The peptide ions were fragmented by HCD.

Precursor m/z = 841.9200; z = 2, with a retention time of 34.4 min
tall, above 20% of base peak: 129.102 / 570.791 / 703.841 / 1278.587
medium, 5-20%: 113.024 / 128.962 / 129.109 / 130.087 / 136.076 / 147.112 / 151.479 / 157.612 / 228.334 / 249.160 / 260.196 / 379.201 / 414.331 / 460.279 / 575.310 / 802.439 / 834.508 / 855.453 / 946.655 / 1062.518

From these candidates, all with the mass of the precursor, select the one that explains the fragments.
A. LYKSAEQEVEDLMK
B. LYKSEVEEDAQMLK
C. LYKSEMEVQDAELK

C.

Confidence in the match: high
Ion assignments: 129.102 [y1-H2O+]; 130.087 [y1-NH3+]; 136.076 [Imm-Y]; 147.112 [y1+]; 249.160 [a2+]; 260.196 [y2+]; 379.201 [internal-YKS]; 460.279 [y4+]; 575.310 [y5+]; 703.841 [y12++]; 802.439 [y7+]; 1062.518 [y9+]; 1278.587 [y11+]